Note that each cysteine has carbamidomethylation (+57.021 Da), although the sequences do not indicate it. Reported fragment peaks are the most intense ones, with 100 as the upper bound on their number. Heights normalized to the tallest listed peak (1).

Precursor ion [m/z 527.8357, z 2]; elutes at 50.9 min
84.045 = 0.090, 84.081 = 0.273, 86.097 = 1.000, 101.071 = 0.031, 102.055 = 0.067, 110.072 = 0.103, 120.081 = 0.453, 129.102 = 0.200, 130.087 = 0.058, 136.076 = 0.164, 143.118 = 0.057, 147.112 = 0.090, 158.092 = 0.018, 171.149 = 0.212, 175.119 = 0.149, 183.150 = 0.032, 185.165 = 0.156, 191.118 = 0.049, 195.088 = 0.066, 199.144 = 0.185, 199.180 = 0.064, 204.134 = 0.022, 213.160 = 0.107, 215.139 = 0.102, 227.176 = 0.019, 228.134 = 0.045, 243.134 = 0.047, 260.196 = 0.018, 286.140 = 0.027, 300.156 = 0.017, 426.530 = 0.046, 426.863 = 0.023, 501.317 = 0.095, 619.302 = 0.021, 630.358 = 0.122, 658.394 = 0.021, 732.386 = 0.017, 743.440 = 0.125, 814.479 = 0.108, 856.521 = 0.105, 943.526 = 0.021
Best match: VVILEGAVVR
Reliability: confident, 99%
Could also be: none found
Chemical formula: C48H87N13O13
Calculated mass: 1053.6546 Da
Explained intensity: 59%
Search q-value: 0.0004
Measured neutral mass: 1053.657 Da
Order not shown by the fragments: G6-V9
Matched peaks:
84.05: imm E-H2O
86.10: imm L/I
102.06: imm E
158.09: y1-NH3
171.15: a2
175.12: y1
185.17: int(VI-CO)
199.14: b2
199.18: int(IL-CO)
213.16: int(VI)
215.14: int(LE-CO)
227.18: int(IL)
228.13: int(GAV)
243.13: int(LE)
300.16: int(LEG)
501.32: y5
630.36: y6
743.44: y7
856.52: y8

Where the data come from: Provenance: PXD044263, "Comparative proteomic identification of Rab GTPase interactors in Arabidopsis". Sample species: Arabidopsis thaliana. Sample details: strain: Col-0; material: roots; treatment: naphthyl acetic acid; dose: 5 µM; time: 3 days after treatment (17 days growth); medium: 0.3x Murashige and Skoog, 1% sucrose, liquid; extract: anti-GFP co-immunoprecipitation of crosslinked microsomes. The digesting enzyme was trypsin. These spectra were measured on Q Exactive.